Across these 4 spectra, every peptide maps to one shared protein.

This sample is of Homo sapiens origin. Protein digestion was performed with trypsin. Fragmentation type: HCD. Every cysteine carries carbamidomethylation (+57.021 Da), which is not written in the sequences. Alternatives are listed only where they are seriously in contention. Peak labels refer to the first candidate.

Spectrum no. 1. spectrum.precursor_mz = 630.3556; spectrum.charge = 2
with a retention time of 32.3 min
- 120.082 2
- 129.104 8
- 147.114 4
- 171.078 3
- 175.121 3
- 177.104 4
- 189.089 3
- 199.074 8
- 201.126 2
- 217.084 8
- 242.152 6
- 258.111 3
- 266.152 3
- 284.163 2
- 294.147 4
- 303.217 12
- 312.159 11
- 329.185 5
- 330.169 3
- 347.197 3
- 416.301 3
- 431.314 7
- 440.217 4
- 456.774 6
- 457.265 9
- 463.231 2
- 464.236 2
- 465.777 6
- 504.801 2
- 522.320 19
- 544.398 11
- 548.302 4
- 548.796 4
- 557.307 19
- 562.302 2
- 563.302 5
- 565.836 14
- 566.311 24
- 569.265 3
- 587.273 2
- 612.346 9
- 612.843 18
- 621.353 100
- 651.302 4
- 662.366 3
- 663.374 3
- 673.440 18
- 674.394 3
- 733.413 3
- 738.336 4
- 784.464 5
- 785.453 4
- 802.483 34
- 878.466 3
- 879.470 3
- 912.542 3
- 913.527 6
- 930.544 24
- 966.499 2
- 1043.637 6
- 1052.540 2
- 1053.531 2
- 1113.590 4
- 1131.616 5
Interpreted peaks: 621.353 [precursor-H2O^2] | 802.483 [y6] | 930.544 [y7] | 522.320 [y8^2] | 557.307 [b9^2] | 673.440 [y5] | 565.836 [y9^2] | 303.217 [y2] | 544.398 [y4] | 312.159 [b3-H2O] | 457.265 [y7-NH3^2] | 217.084 [b2] | 129.104 [y1-H2O] | 199.074 [b2-H2O] | 431.314 [y3] | 913.527 [y7-NH3] | 242.152 [internal LQ] | 465.777 [y7^2] | 1043.637 [y8] | 456.774 [y7-H2O^2] | 329.185 [internal SLQ] | 548.302 [b9-H2O^2] | 548.796 [b9-NH3^2] | 440.217 [b4-H2O] | 1113.590 [b9] | 147.114 [y1] | 785.453 [y6-NH3] | 258.111 [internal QE] | 912.542 [y7-H2O] | 569.265 [b5-H2O] | 189.089 [a2] | 330.169 [b3] | 201.126 [internal SL] | 587.273 [b5]
Matches: {"ESLQEELKRK": "secure, 99%"}

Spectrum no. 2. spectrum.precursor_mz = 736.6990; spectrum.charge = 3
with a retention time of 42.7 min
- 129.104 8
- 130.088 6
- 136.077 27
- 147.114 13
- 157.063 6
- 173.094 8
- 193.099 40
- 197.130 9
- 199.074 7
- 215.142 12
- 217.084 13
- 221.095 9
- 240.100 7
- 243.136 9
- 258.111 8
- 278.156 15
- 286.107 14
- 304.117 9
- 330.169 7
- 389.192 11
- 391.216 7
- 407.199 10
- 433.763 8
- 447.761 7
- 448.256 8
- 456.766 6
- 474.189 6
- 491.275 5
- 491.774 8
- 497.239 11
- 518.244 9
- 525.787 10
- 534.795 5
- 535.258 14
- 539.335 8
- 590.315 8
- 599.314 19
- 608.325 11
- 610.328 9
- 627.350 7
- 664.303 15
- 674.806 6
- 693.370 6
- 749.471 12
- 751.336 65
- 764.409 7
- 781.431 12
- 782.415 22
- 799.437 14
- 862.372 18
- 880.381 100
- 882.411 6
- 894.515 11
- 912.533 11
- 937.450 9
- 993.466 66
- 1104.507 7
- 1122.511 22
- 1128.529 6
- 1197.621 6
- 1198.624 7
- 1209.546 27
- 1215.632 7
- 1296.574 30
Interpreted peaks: 880.381 [y7] | 993.466 [y8] | 751.336 [y6] | 1296.574 [y11] | 1209.546 [y10] | 1122.511 [y9] | 782.415 [b7-NH3] | 599.314 [b11-H2O^2] | 862.372 [y7-H2O] | 664.303 [y5] | 278.156 [y2] | 799.437 [b7] | 535.258 [y4] | 286.107 [internal SSE-H2O] | 147.114 [y1] | 217.084 [internal SE] | 781.431 [b7-H2O] | 215.142 [internal IT] | 608.325 [b11^2] | 389.192 [y3-H2O] | 497.239 [y8^2] | 894.515 [b8-H2O] | 407.199 [y3] | 243.136 [internal EI] | 610.328 [b5-NH3] | 304.117 [internal SSE] | 197.130 [internal IT-H2O] | 129.104 [y1-H2O] | 448.256 [b8-NH3^2] | 491.774 [b9-NH3^2] | 173.094 [internal TA] | 258.111 [internal EQ] | 199.074 [internal SE-H2O] | 1215.632 [b11] | 391.216 [b7-H2O^2] | 240.100 [b2-NH3] | 1198.624 [b11-H2O isotope] | 627.350 [b5] | 447.761 [b8-H2O^2] | 1104.507 [y9-H2O] | 330.169 [internal SEI] | 456.766 [b8^2] | 474.189 [internal ESEQ] | 1197.621 [b11-H2O] | 130.088 [y1-NH3] | 534.795 [b10-H2O^2] | 491.275 [b9-H2O^2]
Matches: {"QQKEITALSSEIESEQEMK": "secure, 99%"}

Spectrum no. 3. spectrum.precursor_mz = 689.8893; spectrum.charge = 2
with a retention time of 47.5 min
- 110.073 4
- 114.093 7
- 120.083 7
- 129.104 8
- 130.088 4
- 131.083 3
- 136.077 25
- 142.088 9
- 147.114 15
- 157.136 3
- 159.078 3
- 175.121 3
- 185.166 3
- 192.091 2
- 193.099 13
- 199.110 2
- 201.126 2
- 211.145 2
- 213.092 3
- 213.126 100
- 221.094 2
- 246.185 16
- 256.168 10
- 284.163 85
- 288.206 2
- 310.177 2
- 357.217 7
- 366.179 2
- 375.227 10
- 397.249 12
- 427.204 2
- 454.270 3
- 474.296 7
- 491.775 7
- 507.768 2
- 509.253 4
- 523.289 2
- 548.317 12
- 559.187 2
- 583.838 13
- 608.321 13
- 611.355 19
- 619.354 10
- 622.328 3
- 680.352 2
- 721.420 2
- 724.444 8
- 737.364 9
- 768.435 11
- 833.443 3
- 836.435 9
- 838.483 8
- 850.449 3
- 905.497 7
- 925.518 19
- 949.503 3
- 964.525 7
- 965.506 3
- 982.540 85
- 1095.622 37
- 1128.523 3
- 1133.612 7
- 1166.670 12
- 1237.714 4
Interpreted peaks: 213.126 [b2] | 982.540 [y9] | 284.163 [b3] | 1095.622 [y10] | 925.518 [y8] | 611.355 [y5] | 246.185 [y2] | 147.114 [y1] | 583.838 [y11^2] | 608.321 [b12-NH3^2] | 397.249 [b4] | 1166.670 [y11] | 548.317 [y10^2] | 768.435 [b8] | 375.227 [y3] | 256.168 [a3] | 619.354 [y12^2] | 142.088 [b1] | 724.444 [y6] | 838.483 [y7] | 129.104 [y1-H2O] | 357.217 [y3-H2O] | 114.093 [a1] | 491.775 [y9^2] | 1133.612 [b11] | 474.296 [y4] | 964.525 [y9-H2O] | 905.497 [b9] | 110.073 [imm. H] | 1237.714 [y12] | 130.088 [y1-NH3] | 965.506 [y9-NH3] | 454.270 [b5] | 523.289 [b6-H2O] | 366.179 [internal HVE]
Matches: {"[+42.0106]-VAALGSNLHVEVK": "secure, 99%"}

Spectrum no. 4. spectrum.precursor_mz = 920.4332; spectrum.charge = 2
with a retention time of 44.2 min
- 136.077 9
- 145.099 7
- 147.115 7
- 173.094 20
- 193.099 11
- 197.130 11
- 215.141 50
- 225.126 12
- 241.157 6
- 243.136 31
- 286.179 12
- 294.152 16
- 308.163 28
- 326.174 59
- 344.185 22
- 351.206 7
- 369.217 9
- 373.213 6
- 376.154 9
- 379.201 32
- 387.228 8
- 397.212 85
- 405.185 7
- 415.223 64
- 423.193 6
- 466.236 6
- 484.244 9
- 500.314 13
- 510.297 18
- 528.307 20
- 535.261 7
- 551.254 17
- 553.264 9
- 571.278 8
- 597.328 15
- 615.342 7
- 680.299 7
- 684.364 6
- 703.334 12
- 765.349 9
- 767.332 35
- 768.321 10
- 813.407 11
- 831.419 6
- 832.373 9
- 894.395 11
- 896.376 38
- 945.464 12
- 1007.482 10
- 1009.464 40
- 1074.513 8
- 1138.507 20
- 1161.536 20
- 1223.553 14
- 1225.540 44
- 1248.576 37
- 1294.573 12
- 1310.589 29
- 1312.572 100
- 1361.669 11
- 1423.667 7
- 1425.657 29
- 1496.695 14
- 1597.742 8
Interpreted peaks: 1312.572 [y11] | 397.212 [b4-H2O] | 415.223 [b4] | 326.174 [b3-H2O] | 215.141 [a2] | 1225.540 [y10] | 1009.464 [y8] | 896.376 [y7] | 1248.576 [y11-CH4SO] | 767.332 [y6] | 243.136 [b2] | 1425.657 [y12] | 344.185 [b3] | 1161.536 [y10-CH4SO] | 528.307 [b5] | 1138.507 [y9] | 173.094 [internal TA] | 510.297 [b5-H2O] | 551.254 [y4] | 294.152 [y2] | 597.328 [b6-H2O] | 1496.695 [y13] | 500.314 [a5] | 945.464 [y8-CH4SO] | 225.126 [b2-H2O] | 703.334 [y6-CH4SO] | 286.179 [internal ITA] | 813.407 [b8-H2O] | 832.373 [y7-CH4SO] | 1074.513 [y9-CH4SO] | 387.228 [a4] | 1597.742 [y14] | 147.115 [y1] | 615.342 [b6] | 680.299 [y5] | 145.099 [internal TA-CO] | 405.185 [y3-H2O] | 831.419 [b8] | 423.193 [y3] | 373.213 [internal TALS] | 684.364 [b7-H2O]
Matches: {"EITALSSEIESEQEM[+15.9949]K": "secure, 99%"}

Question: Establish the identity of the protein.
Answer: Butyrophilin subfamily 3 member A2 (BTN3A2, P78410).

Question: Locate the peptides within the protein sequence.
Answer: VAALGSNLHVEVK (143-155), QQKEITALSSEIESEQEMK (273-291), EITALSSEIESEQEMK (276-291), ESLQEELKRK (306-315).

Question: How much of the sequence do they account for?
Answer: The peptides include 42 of the 334 residues of the protein (13%).